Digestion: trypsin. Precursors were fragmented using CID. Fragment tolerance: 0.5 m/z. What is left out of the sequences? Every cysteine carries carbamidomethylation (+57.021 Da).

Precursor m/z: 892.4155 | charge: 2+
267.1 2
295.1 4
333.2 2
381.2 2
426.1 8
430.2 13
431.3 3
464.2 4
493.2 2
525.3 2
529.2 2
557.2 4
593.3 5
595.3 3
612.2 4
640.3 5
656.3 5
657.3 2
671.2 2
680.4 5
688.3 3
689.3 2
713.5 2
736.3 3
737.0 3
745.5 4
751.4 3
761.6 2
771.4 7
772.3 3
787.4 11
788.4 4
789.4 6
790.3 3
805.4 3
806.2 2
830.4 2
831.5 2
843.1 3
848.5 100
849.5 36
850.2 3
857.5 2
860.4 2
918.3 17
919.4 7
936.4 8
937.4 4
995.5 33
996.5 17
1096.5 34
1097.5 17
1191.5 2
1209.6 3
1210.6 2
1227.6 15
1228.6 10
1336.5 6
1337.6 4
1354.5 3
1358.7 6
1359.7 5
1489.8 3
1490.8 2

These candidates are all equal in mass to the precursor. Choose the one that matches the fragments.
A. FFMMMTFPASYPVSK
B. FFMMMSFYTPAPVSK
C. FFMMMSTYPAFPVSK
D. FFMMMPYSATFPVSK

FFMMMTFPASYPVSK, listed as A. b and y ions that find a matching peak: 20 for A, 13 for B, 12 for C and 12 for D.

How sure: high, 99%
Matched peaks:
- 267.1: a2
- 295.1: b2
- 333.2: y3
- 426.1: b3
- 430.2: y4
- 431.3: y4 iso1
- 529.2: a4
- 557.2: b4
- 593.3: y5
- 680.4: y6
- 688.3: b5
- 745.5: y13^2
- 751.4: y7
- 771.4: b6-18
- 789.4: b6
- 790.3: b6 iso1
- 830.4: y8-18
- 848.5: y8
- 849.5: y8 iso1
- 918.3: b7-18
- 936.4: b7
- 937.4: b7 iso1
- 995.5: y9
- 996.5: y9 iso1
- 1096.5: y10
- 1097.5: y10 iso1
- 1191.5: b10
- 1209.6: y11-18
- 1227.6: y11
- 1228.6: y11 iso1
- 1336.5: b11-18
- 1337.6: b11-18 iso1
- 1354.5: b11
- 1358.7: y12
- 1359.7: y12 iso1
- 1489.8: y13
- 1490.8: y13 iso1